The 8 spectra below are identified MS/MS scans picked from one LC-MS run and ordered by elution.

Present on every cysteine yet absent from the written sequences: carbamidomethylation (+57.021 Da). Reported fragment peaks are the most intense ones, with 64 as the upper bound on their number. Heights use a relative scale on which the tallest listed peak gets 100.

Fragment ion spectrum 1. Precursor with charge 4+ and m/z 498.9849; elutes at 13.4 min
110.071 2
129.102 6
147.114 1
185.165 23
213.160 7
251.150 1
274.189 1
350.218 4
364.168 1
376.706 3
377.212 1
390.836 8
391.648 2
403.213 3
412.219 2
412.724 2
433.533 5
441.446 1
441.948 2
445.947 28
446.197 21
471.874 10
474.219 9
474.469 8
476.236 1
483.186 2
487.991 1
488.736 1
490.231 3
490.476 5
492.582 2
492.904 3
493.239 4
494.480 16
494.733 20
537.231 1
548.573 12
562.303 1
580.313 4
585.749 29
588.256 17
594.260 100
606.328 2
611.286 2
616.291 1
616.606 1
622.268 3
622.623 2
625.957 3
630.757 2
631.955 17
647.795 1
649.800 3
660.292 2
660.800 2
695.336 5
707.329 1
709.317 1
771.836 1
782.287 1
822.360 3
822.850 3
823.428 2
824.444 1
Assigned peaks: 147.114 (y1 +K) | 364.168 (y3 +CG) | 782.287 (y6 +CEE) | 391.648 (y6^2+) | 537.231 (y8^2+ +YK) | 585.749 (y9^2+ +P) | 390.836 (y9^3+) | 649.800 (y10^2+ +K) | 433.533 (y10^3+) | 471.874 (y11^3+ +D) | 771.836 (y12^2+ +E) | 822.360 (y13^2+ +T) | 548.573 (y13^3+) | 594.260 (y14^3+ +H) | 445.947 (y14^4+) | 631.955 (y15^3+ +I) | 474.219 (y15^4+) | 213.160 (b2 +VI) | 350.218 (b3 +H) | 580.313 (b5 +TE) | 695.336 (b6 +D) | 823.428 (b7 +K) | 412.219 (b7^2+) | 606.328 (b10^2+ +PYK) | 129.102 (y1-H2O) | 562.303 (b5-H2O) | 403.213 (b7-H2O^2+) | 185.165 (a2) | 494.480 (precursor-H2O^4+) | 494.733 (precursor-NH3^4+) | 251.150 (internal-IH) | 483.186 (internal-HTED) | 110.071 (imm. H) | 446.197 (y14^4+ 13C) | 474.469 (y15^4+ 13C)
Possible sequences:
- VIHTEDKPYKCEECGK (confidence 0.99)
Precursor mass error: +1.2 ppm | Matched intensity: 83% | Order taken from the database: Y9-K10, C11-E13, C14-G15

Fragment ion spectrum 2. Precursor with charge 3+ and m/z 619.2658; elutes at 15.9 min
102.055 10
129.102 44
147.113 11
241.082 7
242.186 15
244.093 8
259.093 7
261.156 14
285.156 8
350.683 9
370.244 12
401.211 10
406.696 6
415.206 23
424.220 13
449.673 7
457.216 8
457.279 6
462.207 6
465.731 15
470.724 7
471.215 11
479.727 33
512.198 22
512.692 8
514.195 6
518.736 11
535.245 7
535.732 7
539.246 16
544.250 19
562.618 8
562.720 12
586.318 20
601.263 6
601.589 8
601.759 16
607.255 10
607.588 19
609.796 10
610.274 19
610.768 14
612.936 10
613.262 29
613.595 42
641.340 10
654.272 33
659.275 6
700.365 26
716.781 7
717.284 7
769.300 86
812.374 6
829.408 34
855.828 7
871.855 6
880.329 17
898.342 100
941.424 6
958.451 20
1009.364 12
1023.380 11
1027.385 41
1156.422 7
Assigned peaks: 147.113 (y1 +K) | 261.156 (y2 +N) | 424.220 (y3 +Y) | 539.246 (y4 +D) | 654.272 (y5 +D) | 769.300 (y6 +D) | 898.342 (y7 +E) | 449.673 (y7^2+) | 1027.385 (y8 +E) | 514.195 (y8^2+) | 1156.422 (y9 +E) | 871.855 (y15^2+) | 242.186 (b2 +LK) | 370.244 (b4 +GA) | 457.279 (b5 +S) | 586.318 (b6 +E) | 700.365 (b7 +N) | 350.683 (b7^2+) | 829.408 (b8 +E) | 415.206 (b8^2+) | 958.451 (b9 +E) | 479.727 (b9^2+) | 544.250 (b10^2+ +E) | 601.759 (b11^2+ +D) | 659.275 (b12^2+ +D) | 716.781 (b13^2+ +D) | 129.102 (y1-H2O) | 880.329 (y7-H2O) | 1009.364 (y8-H2O) | 812.374 (b8-NH3) | 406.696 (b8-NH3^2+) | 941.424 (b9-NH3) | 470.724 (b9-H2O^2+) | 471.215 (b9-NH3^2+) | 535.245 (b10-H2O^2+) | 535.732 (b10-NH3^2+) | 613.262 (precursor-H2O^3+) | 613.595 (precursor-NH3^3+) | 241.082 (internal-EE-H2O) | 244.093 (internal-EN) | 259.093 (internal-EE) | 102.055 (imm. E) | 717.284 (b13^2+ 13C)
Possible sequences:
- LKGASENEEEDDDYNK (confidence 0.99)
Precursor mass error: +0.0 ppm | Matched intensity: 78% | Order taken from the database: G3-A4

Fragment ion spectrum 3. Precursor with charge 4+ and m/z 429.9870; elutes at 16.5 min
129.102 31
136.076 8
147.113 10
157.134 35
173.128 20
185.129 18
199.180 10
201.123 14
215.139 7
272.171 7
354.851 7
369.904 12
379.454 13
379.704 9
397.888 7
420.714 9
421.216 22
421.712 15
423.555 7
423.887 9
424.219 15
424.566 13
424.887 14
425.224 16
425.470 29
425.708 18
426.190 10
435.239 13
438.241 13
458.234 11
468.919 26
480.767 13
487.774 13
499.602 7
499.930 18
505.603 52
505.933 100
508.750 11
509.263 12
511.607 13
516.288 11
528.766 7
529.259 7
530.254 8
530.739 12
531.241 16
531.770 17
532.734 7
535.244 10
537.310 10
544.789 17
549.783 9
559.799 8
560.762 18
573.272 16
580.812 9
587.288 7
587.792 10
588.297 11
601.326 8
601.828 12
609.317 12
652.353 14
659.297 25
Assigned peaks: 438.241 (y8^2+) | 487.774 (y9^2+ +V) | 537.310 (y10^2+ +V) | 601.828 (y11^2+ +E) | 652.353 (y12^2+ +T) | 435.239 (y12^3+) | 468.919 (y13^3+ +T) | 511.607 (y14^3+ +Q) | 185.129 (b2 +AL) | 157.134 (a2)
Possible sequences:
- ALQTTEVVHAHARGAR (confidence 0.90)
Precursor mass error: +0.5 ppm | Matched intensity: 17% | Order taken from the database: A1-L2, H9-R16

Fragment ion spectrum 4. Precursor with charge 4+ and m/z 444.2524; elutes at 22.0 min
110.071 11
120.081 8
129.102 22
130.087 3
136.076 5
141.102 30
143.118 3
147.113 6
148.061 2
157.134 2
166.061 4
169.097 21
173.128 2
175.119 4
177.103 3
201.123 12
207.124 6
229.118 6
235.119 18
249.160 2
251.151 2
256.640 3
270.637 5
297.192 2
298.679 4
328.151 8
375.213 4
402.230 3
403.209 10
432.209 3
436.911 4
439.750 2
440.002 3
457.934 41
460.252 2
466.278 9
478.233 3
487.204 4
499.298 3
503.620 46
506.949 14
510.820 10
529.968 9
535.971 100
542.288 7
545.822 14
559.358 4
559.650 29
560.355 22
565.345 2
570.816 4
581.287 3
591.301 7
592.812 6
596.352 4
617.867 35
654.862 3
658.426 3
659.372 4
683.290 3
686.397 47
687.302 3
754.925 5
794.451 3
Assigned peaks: 175.119 (y1 +R) | 466.278 (y4 +PPP) | 565.345 (y5 +V) | 510.820 (y9^2+) | 560.355 (y10^2+ +V) | 617.867 (y11^2+ +D) | 686.397 (y12^2+ +H) | 457.934 (y12^3+) | 754.925 (y13^2+ +H) | 503.620 (y13^3+) | 535.971 (y14^3+ +P) | 402.230 (y14^4+) | 559.650 (y15^3+ +A) | 169.097 (b2 +PA) | 403.209 (b4 +PH) | 270.637 (b5^2+ +H) | 328.151 (b6^2+ +D) | 654.862 (b12^2+) | 436.911 (b12^3+) | 794.451 (y14-H2O^2+) | 141.102 (a2) | 375.213 (a4) | 439.750 (precursor-H2O^4+) | 173.128 (internal-VT-CO) | 201.123 (internal-VT) | 207.124 (internal-PH-CO) | 235.119 (internal-PH) | 487.204 (internal-PHHD) | 110.071 (imm. H) | 440.002 (precursor-H2O^4+ 13C)
Possible sequences:
- PAPHHDVTVRVVPPPR (confidence 0.99)
Precursor mass error: +0.4 ppm | Matched intensity: 74% | Order taken from the database: T8-V11

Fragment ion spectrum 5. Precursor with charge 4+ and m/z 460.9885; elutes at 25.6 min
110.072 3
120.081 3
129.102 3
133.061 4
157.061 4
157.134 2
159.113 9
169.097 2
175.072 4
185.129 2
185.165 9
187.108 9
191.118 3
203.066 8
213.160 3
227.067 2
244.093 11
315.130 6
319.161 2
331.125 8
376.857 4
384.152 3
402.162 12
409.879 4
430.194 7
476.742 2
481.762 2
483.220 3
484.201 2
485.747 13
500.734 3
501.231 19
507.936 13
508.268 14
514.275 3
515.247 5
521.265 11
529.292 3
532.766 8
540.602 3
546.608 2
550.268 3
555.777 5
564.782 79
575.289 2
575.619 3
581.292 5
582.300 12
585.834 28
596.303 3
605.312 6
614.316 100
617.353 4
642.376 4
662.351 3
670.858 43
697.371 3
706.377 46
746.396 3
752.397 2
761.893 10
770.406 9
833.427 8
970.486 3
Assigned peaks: 617.353 (y4) | 746.396 (y5 +E) | 833.427 (y6 +S) | 970.486 (y7 +H) | 485.747 (y7^2+) | 521.265 (y8^2+ +A) | 564.782 (y9^2+ +S) | 376.857 (y9^3+) | 409.879 (y10^3+ +V) | 670.858 (y11^2+ +L) | 706.377 (y12^2+ +A) | 770.406 (y13^2+ +Q) | 581.292 (y15^3+ +SD) | 187.108 (b2 +VS) | 430.194 (b4 +DQ) | 501.231 (b5 +A) | 614.316 (b6 +L) | 129.102 (y1-H2O) | 476.742 (y7-H2O^2+) | 555.777 (y9-H2O^2+) | 605.312 (y10-H2O^2+) | 662.351 (y11-NH3^2+) | 697.371 (y12-H2O^2+) | 761.893 (y13-NH3^2+) | 169.097 (b2-H2O) | 483.220 (b5-H2O) | 484.201 (b5-NH3) | 596.303 (b6-H2O) | 159.113 (a2) | 157.134 (internal-AL-CO) | 175.072 (internal-SD-CO) | 185.129 (internal-AL) | 185.165 (internal-LV-CO) | 203.066 (internal-SD) | 213.160 (internal-LV) | 244.093 (internal-DQ) | 315.130 (internal-DQA) | 331.125 (internal-SDQ) | 402.162 (internal-SDQA) | 110.072 (imm. H)
Possible sequences:
- VSDQALVSAHSEWQRK (confidence 0.99)
Precursor mass error: +1.2 ppm | Matched intensity: 79% | Order taken from the database: W13-K16

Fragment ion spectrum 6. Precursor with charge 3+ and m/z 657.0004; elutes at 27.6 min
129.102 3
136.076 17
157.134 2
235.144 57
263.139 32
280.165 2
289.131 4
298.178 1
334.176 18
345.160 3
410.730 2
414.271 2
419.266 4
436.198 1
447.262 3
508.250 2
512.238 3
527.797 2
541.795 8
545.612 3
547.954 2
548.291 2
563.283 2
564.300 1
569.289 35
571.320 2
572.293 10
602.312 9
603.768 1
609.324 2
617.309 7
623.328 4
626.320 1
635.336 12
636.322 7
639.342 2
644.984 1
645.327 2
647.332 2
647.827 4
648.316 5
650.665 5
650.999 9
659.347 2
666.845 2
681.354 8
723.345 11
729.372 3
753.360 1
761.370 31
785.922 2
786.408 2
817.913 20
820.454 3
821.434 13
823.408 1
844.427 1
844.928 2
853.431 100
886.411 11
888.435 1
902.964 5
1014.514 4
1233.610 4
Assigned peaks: 263.139 (b2 +YV) | 334.176 (b3 +A) | 447.262 (b4 +I) | 541.795 (b9^2+) | 623.328 (b10^2+ +Y) | 753.360 (y12-NH3^2+) | 844.928 (y14-H2O^2+) | 235.144 (a2) | 419.266 (a4) | 650.999 (precursor-H2O^3+) | 345.160 (internal-AIC) | 136.076 (imm. Y)
Possible sequences:
- YVAICKPLHYMTVMSR (confidence 0.90)
Precursor mass error: +0.5 ppm | Matched intensity: 30% | Order taken from the database: Y1-V2, C5-H9, M11-R16

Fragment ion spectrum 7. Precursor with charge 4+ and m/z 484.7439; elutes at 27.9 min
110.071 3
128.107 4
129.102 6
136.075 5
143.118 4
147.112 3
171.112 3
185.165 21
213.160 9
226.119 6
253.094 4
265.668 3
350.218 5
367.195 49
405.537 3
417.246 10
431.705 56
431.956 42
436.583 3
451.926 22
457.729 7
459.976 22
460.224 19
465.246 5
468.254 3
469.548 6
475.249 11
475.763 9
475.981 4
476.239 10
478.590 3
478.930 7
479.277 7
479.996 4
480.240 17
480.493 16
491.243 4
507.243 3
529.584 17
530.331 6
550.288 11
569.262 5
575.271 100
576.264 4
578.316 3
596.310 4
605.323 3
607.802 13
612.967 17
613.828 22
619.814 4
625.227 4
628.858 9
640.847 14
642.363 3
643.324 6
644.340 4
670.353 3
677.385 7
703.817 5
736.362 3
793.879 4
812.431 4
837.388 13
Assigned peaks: 417.246 (y3 +LER) | 530.331 (y4 +L) | 265.668 (y4^2+) | 457.729 (y7^2+ +CSH) | 550.288 (y9^2+ +GK) | 367.195 (y9^3+) | 607.802 (y10^2+ +D) | 405.537 (y10^3+) | 643.324 (y11^2+ +A) | 736.362 (y12^2+ +W) | 491.243 (y12^3+) | 793.879 (y13^2+ +D) | 529.584 (y13^3+) | 575.271 (y14^3+ +H) | 431.705 (y14^4+) | 612.967 (y15^3+ +L) | 459.976 (y15^4+) | 213.160 (b2 +VL) | 350.218 (b3 +H) | 465.246 (b4 +D) | 837.388 (b7 +WAD) | 703.817 (b12^2+) | 469.548 (b12^3+) | 507.243 (b13^3+ +L) | 185.165 (a2) | 480.240 (precursor-H2O^4+) | 253.094 (internal-HD) | 110.071 (imm. H) | 431.956 (y14^4+ 13C) | 460.224 (y15^4+ 13C) | 480.493 (precursor-H2O^4+ 13C)
Possible sequences:
- VLHDWADGKCSHLLER (confidence 0.99)
Precursor mass error: +2.3 ppm | Matched intensity: 71% | Order taken from the database: G8-K9, C10-H12, L14-R16

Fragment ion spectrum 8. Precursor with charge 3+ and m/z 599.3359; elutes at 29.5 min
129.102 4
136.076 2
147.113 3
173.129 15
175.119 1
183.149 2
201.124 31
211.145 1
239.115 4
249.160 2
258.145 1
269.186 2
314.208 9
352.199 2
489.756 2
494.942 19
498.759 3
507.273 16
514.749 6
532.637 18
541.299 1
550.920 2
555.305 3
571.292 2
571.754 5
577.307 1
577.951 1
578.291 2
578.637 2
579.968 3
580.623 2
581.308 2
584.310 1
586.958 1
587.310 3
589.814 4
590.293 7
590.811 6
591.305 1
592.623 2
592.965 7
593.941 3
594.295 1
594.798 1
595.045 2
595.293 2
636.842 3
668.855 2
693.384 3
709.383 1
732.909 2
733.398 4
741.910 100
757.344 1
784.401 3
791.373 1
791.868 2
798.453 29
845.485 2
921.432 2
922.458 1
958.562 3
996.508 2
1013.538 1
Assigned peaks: 147.113 (y1 +K) | 587.310 (y10^2+) | 636.842 (y11^2+ +V) | 693.384 (y12^2+ +I) | 741.910 (y13^2+ +P) | 494.942 (y13^3+) | 798.453 (y14^2+ +I) | 532.637 (y14^3+) | 201.124 (b2 +TV) | 314.208 (b3 +I) | 129.102 (y1-H2O) | 258.145 (y2-NH3) | 732.909 (y13-H2O^2+) | 733.398 (y13-NH3^2+) | 173.129 (a2) | 183.149 (internal-IP-CO) | 211.145 (internal-IP)
Possible sequences:
- TVIPIVNHSSKMTIQK (confidence 0.90)
Precursor mass error: -9.3 ppm | Matched intensity: 66% | Order taken from the database: T1-V2, N7-Q15

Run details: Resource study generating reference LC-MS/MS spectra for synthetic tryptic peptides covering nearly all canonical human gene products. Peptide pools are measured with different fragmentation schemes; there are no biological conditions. Experimental condition: run type: standard. The experiment used HCD for fragmentation. Source: synthetic peptides.